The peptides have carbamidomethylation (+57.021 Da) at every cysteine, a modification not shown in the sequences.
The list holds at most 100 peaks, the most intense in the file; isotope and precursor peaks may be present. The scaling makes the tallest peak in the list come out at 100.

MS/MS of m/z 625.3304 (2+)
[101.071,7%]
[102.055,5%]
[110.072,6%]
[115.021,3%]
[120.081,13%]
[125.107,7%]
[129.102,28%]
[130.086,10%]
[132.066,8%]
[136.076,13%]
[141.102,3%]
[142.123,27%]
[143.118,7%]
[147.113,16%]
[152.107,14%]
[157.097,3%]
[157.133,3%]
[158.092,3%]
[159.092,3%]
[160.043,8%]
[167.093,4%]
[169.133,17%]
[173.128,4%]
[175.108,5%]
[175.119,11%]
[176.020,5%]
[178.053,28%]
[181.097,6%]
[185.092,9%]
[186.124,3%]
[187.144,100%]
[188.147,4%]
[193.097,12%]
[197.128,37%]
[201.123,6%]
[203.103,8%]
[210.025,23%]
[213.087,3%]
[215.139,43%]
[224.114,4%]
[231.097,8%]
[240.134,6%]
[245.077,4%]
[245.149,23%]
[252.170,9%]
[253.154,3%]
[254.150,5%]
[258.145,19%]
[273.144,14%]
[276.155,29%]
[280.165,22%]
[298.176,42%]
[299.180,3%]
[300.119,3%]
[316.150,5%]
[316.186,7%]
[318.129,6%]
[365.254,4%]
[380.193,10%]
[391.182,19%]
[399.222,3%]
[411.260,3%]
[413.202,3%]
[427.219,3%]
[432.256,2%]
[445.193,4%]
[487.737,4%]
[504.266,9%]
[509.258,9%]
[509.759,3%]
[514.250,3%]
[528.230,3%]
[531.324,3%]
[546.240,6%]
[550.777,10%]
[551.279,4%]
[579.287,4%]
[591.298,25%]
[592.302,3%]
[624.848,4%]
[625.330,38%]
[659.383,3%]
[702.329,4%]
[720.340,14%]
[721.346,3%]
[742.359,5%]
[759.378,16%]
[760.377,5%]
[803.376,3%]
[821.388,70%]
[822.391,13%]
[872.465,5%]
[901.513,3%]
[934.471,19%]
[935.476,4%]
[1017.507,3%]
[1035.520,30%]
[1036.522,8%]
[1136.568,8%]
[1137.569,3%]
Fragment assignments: y1 +K at 147.11, y2 +E at 276.16, y3 +D at 391.18, y4 +L at 504.27, y5 +S at 591.30, y6 +E at 720.34, y7 +T at 821.39, y8 +I at 934.47, y9 +T at 1035.52, y10 +T at 1136.57, b2 +LT at 215.14, b3 +T at 316.19, y1-H2O at 129.10, y1-NH3 at 130.09, y2-H2O at 258.15, y6-H2O at 702.33, y7-H2O at 803.38, y9-H2O at 1017.51, y9-H2O^2 at 509.26, b2-H2O at 197.13, b3-H2O at 298.18, b4-H2O at 411.26, a2 at 187.14, precursor^2 at 625.33, internal SL-CO at 173.13, internal TT-CO at 175.11, internal TT-H2O at 185.09, internal SL at 201.12, internal TT at 203.10, internal TE-H2O at 213.09, internal TE at 231.10, internal DE at 245.08, internal TES-H2O at 300.12, internal SLD at 316.15, internal TES at 318.13, internal ESLD at 445.19, immonium E at 102.06, a2 M+1 at 188.15, b3-H2O M+1 at 299.18, y9-H2O^2 M+1 at 509.76, y5 M+1 at 592.30, y6 M+1 at 721.35, y7 M+1 at 822.39, y8 M+1 at 935.48, y9 M+1 at 1036.52, y10 M+1 at 1137.57
Match: LTTITESLDEK
Confidence: 99%
Monoisotopic mass: 1248.6449 Da | Share of listed intensity explained: 62% | Bond coverage: 10 of 10 | From protein: GON domain-containing protein (A0A1I8G1P9) | Protein positions: 2481-2491 | Observed mass: 1248.646 Da

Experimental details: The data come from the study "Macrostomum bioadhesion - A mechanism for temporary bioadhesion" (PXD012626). The sample is from Macrostomum lignano. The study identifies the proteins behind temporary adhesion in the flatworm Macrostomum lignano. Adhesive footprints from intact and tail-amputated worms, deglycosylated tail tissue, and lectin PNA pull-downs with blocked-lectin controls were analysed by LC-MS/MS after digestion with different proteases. The sample: strain: DV1; material: adhesive footprints. Proteolysis was carried out with trypsin. MS instrument: Q Exactive | fragmentation: HCD.